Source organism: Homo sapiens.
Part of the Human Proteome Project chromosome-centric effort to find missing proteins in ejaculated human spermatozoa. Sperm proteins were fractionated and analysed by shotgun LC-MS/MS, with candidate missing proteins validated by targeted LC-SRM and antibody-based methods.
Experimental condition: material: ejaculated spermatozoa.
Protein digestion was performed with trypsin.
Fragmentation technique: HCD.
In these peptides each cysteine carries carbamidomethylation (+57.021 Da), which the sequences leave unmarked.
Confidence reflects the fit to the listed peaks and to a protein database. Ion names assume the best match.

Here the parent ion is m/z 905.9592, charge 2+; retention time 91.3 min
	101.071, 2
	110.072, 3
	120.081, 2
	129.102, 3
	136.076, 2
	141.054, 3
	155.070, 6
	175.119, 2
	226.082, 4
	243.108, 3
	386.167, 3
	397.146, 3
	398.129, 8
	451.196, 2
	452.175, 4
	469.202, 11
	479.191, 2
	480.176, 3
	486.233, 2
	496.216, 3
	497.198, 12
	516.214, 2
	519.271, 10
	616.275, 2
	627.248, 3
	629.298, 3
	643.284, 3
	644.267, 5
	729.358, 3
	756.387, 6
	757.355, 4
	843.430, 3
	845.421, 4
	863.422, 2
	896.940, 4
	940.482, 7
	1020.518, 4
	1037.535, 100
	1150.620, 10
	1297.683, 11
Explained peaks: a1+ (101.07), imm F (120.08), y1+ (175.12), b2-NH3+ (226.08), b2+ (243.11), int NN[+0.9840]GV (386.17), b4-H2O+ (397.15), b4-NH3+ (398.13), b5-H2O+ (496.22), b5-NH3+ (497.20), y10++ (519.27), b6-H2O+ (643.28), b6-NH3+ (644.27), b7-NH3+ (757.36), y8+ (843.43), y9+ (940.48), y10-NH3+ (1020.52), y10+ (1037.54), y11+ (1150.62), y12+ (1297.68)
Best match: QNN[+0.9840]GVFLPPSPAVANER - 0.98
Modifications: deamidation on N3
Share of listed intensity explained: 74%
Bond coverage: 7 of 16
Protein match: Speriolin (SPATC1, Q76KD6)
Neutral mass: 1809.904 Da
Order not shown by the fragments: Q1-N2, N3-V5, S10-E16